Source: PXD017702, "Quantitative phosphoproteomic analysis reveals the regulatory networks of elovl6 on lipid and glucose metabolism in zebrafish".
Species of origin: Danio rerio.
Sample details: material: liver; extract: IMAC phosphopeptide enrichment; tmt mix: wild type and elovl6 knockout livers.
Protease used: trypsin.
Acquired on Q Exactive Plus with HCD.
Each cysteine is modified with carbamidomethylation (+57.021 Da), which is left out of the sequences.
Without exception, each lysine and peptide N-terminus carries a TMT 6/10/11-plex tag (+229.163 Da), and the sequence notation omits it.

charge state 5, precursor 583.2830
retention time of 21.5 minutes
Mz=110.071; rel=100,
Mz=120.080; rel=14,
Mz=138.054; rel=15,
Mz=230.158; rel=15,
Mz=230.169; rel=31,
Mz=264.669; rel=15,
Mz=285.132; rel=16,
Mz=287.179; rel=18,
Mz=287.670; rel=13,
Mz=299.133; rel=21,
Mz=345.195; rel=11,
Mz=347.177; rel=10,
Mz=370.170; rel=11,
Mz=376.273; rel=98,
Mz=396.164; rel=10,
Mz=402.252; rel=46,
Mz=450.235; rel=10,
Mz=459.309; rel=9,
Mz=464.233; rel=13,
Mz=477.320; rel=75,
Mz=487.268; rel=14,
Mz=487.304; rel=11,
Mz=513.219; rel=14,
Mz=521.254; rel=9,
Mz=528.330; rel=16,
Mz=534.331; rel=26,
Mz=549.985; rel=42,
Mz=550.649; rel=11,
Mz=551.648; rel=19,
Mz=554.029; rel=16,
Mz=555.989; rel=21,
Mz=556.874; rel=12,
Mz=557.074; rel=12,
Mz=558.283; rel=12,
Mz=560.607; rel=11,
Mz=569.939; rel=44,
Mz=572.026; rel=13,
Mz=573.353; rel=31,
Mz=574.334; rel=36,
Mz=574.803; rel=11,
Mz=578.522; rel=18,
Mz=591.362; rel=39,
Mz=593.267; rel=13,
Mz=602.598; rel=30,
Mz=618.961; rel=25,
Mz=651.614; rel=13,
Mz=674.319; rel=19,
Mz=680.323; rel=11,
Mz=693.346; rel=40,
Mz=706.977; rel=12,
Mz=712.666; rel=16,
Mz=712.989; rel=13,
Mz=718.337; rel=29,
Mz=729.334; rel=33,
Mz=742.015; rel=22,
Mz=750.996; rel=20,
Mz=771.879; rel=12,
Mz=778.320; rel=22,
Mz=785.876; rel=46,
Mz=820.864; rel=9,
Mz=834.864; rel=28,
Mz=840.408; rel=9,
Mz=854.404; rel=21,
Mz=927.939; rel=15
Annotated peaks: {"y1": 376.273, "y2": 477.320, "y3": 591.362, "b1": 345.195, "b3": 487.268, "b5²⁺": 396.164, "b7²⁺": 513.219, "b12²⁺": 778.320, "b13²⁺": 834.864, "b14³⁺": 602.598, "b15³⁺": 651.614, "b17³⁺": 712.989, "b18³⁺": 750.996, "y2-H2O": 459.309, "y2-H2O²⁺": 230.158, "y3-H2O": 573.353, "y3-NH3": 574.334, "y3-H2O²⁺": 287.179, "y3-NH3²⁺": 287.670, "b5-H3PO4": 693.346, "b5-H3PO4²⁺": 347.177, "b7-H3PO4²⁺": 464.233, "b8-H3PO4²⁺": 521.254, "b12-H3PO4²⁺": 729.334, "b13-H3PO4²⁺": 785.876, "b14-H3PO4²⁺": 854.404, "b15-H3PO4²⁺": 927.939, "HF internal": 285.132, "PSN internal": 299.133, "PSNA internal": 370.170, "imm. H": 110.071, "imm. F": 120.080, "whole tag": 230.169}
Candidate peptides:
#1 DAAHS[+79.9663]PHNSQSNIHFPSNANTK (prob. 0.99)
Modifications: phosphorylation on S5; Bonds covered: 13 of 21; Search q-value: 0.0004; Taxon: Danio rerio